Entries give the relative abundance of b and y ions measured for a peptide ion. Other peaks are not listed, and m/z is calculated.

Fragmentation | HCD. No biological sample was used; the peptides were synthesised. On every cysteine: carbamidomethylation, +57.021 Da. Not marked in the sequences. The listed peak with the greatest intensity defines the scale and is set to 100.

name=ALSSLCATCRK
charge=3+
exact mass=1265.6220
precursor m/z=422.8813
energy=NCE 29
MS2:
147.113;27 y1
185.128;26 b2
398.184;37 y6^2+
454.726;31 y7^2+
463.245;10 y3
498.242;22 y8^2+
541.758;100 y9^2+
564.292;28 y4
598.300;8 y10^2+
635.329;55 y5
795.360;68 y6
908.444;16 y7
$$$$

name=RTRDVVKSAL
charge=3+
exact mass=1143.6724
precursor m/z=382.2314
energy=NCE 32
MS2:
132.102;58 y1
203.139;17 y2
207.632;5 b3^2+
258.156;3 b2
265.146;84 b4^2+
314.680;22 b5^2+
364.214;26 b6^2+
414.257;5 b3
418.266;5 y4
428.262;100 b7^2+
471.778;22 b8^2+
494.793;2 y9^2+
507.296;27 b9^2+
529.284;7 b4
628.353;3 b5
727.421;9 b6
$$$$

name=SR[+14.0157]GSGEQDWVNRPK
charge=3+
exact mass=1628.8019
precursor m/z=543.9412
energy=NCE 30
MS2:
244.166;11 y2
258.156;4 b2
294.640;11 b6^2+
307.193;9 y5^2+
358.670;11 b7^2+
400.232;26 y6^2+
416.183;19 b8^2+
457.746;10 y7^2+
459.231;15 b5
509.223;10 b9^2+
514.310;77 y4
521.775;4 y8^2+
586.296;3 y9^2+
588.274;54 b6
613.378;90 y5
693.829;17 b12^2+
716.332;17 b7
799.457;39 y6
831.359;100 b8
914.484;26 y7
1017.438;17 b9
$$$$

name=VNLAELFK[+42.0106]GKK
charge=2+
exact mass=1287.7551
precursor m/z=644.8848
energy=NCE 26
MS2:
147.113;15 y1
214.119;86 b2
275.208;2 y2
327.203;45 b3
332.229;14 y3
398.240;13 b4
446.269;2 y7^2+
481.787;8 y8^2+
502.335;13 y4
527.282;8 b5
538.329;59 y9^2+
595.351;65 y10^2+
640.366;7 b6
649.403;30 y5
762.487;42 y6
787.435;4 b7
891.530;66 y7
957.540;5 b8
962.567;100 y8
1075.651;49 y9
1142.657;6 b10
1189.694;5 y10
$$$$

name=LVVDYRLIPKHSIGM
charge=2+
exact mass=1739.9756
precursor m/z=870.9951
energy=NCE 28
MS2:
207.080;4 y2
213.160;7 b2
312.228;1 b3
407.196;3 y4
427.255;3 b4
535.324;3 b9^2+
544.255;37 y5
657.871;55 y11^2+
667.901;21 b11^2+
672.350;4 y6
711.417;39 b12^2+
715.385;11 y12^2+
746.420;6 b6
764.919;11 y13^2+
767.959;60 b13^2+
769.403;75 y7
796.470;28 b14^2+
814.453;7 y14^2+
859.504;8 b7
882.487;3 y8
972.588;100 b8
995.571;3 y9
1197.735;38 b10
1314.735;3 y11
1334.794;7 b11
1429.762;2 y12
1528.830;2 y13
$$$$

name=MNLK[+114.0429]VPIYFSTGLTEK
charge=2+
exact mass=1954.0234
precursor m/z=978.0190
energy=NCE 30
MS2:
147.113;2 y1
246.091;24 b2
276.155;1 y2
359.175;10 b3
377.203;4 y3
490.287;2 y4
547.309;5 y5
601.313;16 b4
628.332;1 y11^2+
648.356;6 y6
700.381;25 b5
735.388;9 y7
882.457;9 y8
910.518;2 b7
1045.520;11 y9
1073.581;1 b8
1158.604;2 y10
1255.657;100 y11
1354.725;19 y12
1596.863;3 y13
$$$$